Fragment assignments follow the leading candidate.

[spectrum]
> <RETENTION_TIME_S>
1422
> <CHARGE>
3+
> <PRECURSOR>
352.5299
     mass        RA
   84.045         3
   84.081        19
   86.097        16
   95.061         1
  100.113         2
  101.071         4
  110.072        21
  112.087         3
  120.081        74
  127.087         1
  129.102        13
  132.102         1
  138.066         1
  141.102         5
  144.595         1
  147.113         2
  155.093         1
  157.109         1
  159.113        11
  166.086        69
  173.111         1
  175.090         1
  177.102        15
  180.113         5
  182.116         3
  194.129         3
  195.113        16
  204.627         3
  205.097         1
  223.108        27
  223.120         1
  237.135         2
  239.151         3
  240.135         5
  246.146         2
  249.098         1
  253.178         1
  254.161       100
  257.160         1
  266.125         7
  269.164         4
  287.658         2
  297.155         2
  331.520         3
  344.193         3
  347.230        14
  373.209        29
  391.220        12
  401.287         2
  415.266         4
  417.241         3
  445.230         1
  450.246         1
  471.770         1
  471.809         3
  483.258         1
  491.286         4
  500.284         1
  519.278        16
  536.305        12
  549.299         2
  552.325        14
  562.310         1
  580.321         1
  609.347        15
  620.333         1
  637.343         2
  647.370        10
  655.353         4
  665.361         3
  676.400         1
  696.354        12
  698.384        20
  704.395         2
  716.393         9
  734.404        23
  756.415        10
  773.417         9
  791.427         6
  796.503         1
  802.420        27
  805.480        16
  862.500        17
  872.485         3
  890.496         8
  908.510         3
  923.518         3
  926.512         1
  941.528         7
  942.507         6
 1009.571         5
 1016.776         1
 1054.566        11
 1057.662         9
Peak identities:
y1 +F 166.086
y2 +G 223.108
y6 665.361
y7 +H 802.420
b2 +RP 254.161
b3 +H 391.220
b4 +Q 519.278
b5 +K 647.370
b6 +S 734.404
b7(2+) +V 417.241
b8 +G 890.496
y2-H2O 205.097
b2-NH3 237.135
b3-H2O 373.209
b6-H2O 716.393
b8-H2O 872.485
a4 491.286
a8 862.500
QK internal 257.160
HQ internal 266.125
QKS internal 344.193
Imm-Q-NH3 84.045
Imm-K-NH3 84.081
Imm-Q 101.071
Imm-H 110.072
Imm-R-NH3 112.087
Imm-F 120.081
Interpretation: RPHQKSVGF, 99%
Modifications: none; Chemical formula: C47H74N16O12; Monoisotopic mass: 1054.5672 Da; Precursor error: +0.6 ppm; Cleavages seen: 7 of 8; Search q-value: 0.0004; Species: Homo sapiens; Neutral mass: 1054.568 Da; Residues the ladder does not order: R1-P2

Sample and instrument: The sample comes from Homo sapiens. Prep note: protease digestion skipped. Recorded on orbitrap.